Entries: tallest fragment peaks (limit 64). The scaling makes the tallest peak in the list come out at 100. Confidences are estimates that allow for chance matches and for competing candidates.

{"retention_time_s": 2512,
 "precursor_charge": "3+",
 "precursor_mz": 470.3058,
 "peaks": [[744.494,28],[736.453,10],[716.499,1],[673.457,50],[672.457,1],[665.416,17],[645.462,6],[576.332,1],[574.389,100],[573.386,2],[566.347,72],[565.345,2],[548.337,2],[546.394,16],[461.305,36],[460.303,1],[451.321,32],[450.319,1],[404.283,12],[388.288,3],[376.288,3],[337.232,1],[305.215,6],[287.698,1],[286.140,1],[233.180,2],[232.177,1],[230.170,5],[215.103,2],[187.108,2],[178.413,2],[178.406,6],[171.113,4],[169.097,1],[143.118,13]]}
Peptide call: [TMTpro]-VGLVAVDK[TMTpro]
P(correct): 0.65
Runners-up: [TMTpro]-VGIVAVDK[TMTpro] (0.30)
The sequence fits with Ile and with Leu.
Observed mass: 1407.896 Da
Annotated peaks under the best match: {"internal-GL-CO": 143.12, "internal-GL": 171.11, "internal-VD-CO": 187.11, "internal-VD": 215.10, "internal-AVD": 286.14, "cleaved tag": 305.22, "a1": 376.29, "b1": 404.28, "y1": 451.32, "b2": 461.31, "a3": 546.39, "y2-H2O": 548.34, "y2": 566.35, "b3": 574.39, "a4": 645.46, "y3": 665.42, "b4": 673.46, "a5": 716.50, "y4": 736.45, "b5": 744.49}

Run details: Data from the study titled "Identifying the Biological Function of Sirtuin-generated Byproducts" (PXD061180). Sample: Homo sapiens. The sample: strain: HCT116; material: cell lysate; extract: soluble fraction after 48-58 °C heat gradient; multiplexed treatments: water control, O-acetyl-ADP-ribose, ADP-ribose, nicotinamide, NAD, AMP (1 mM each). Protease used: trypsin. The mass spectrometer used was Orbitrap Fusion Lumos, with HCD as the fragmentation method.